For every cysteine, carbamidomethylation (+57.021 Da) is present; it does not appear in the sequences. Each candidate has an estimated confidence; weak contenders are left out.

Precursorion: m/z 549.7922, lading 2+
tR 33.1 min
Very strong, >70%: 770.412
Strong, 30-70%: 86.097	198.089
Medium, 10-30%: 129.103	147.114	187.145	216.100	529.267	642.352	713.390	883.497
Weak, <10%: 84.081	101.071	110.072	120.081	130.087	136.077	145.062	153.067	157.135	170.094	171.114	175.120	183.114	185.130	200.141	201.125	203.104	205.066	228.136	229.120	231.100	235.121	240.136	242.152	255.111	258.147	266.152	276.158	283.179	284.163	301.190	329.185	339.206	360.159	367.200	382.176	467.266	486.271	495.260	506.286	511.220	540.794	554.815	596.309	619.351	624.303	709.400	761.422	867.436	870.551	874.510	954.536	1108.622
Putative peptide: GSALGALN[Ammonia-loss]GVEK
Certainty: 70%
Observed mass: 1097.570 Da
Marked peaks: 84.08 K-NH3 immonium; 86.10 L/I immonium; 129.10 y1-H2O; 130.09 y1-NH3; 145.06 b2; 147.11 y1; 157.14 internal-AL-CO; 171.11 internal-LG; 185.13 internal-AL; 198.09 b3-H2O; 201.13 internal-VE-CO; 216.10 b3; 229.12 internal-VE; 242.15 internal-ALG; 258.15 y2-H2O; 276.16 y2; 301.19 a4; 329.19 b4; 367.20 internal-LN[Ammonia-loss]GV; 529.27 y5; 540.79 p-H2O^2+; 642.35 y6; 713.39 y7; 770.41 y8; 883.50 y9; 954.54 y10

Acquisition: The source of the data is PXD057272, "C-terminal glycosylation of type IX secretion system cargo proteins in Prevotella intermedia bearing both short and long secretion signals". Sample organism: Prevotella intermedia ATCC 25611 = DSM 20706. Recorded for this sample: strain: ATCC 25611; medium: brain-heart infusion and tryptic soy broth with hemin, vitamin K and cysteine; time: 24 h growth. Protein digestion was performed with trypsin. These spectra were measured on Orbitrap Fusion Lumos.